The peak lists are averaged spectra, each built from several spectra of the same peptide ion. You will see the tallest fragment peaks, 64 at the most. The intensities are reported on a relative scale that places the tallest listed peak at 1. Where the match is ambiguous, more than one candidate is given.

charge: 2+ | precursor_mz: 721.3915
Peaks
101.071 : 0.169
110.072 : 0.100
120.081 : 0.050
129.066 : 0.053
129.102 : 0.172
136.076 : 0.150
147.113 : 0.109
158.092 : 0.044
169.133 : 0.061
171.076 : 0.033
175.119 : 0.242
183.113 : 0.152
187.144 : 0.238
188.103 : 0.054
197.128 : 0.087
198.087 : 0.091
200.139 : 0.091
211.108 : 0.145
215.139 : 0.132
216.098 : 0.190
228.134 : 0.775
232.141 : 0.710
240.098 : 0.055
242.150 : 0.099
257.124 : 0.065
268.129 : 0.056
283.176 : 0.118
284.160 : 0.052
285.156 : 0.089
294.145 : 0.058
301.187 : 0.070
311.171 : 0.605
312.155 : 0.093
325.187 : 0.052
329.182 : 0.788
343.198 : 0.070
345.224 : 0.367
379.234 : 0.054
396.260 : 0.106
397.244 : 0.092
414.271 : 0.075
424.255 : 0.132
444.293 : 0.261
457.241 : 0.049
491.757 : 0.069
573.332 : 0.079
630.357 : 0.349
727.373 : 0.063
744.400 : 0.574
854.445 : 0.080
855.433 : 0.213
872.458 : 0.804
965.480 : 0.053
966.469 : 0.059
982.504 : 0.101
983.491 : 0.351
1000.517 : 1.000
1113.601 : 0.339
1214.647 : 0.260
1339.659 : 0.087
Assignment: LNTLQQNGEVIGR (high, 99%)
Modified residues: none
Intensity explained: 84%
Protein: Diguanylate cyclase DgcP (dgcP, P76245)
Species: Escherichia coli
Assigned peaks: 101.07 -> Q immonium; 158.09 -> y1-NH3; 175.12 -> y1; 187.14 -> int TL-CO; 188.10 -> int NT-CO; 197.13 -> int TL-H2O; 198.09 -> int NT-H2O; 200.14 -> a2; 211.11 -> b2-NH3; 215.14 -> int TL; 216.10 -> int NT; 228.13 -> b2; 232.14 -> y2; 242.15 -> int LQ; 257.12 -> int QQ; 301.19 -> a3; 311.17 -> b3-H2O; 312.16 -> b3-NH3; 325.19 -> int TLQ-H2O; 329.18 -> b3; 343.20 -> int TLQ; 345.22 -> y3; 424.26 -> b4-H2O; 444.29 -> y4; 457.24 -> int NTLQ; 491.76 -> y9-H2O++; 573.33 -> y5; 630.36 -> y6; 727.37 -> y7-NH3; 744.40 -> y7; 854.45 -> y8-H2O; 855.43 -> y8-NH3; 872.46 -> y8; 982.50 -> y9-H2O; 983.49 -> y9-NH3; 1000.52 -> y9; 1113.60 -> y10; 1214.65 -> y11

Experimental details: Organism(s): Escherichia coli. Fragmentation technique: HCD.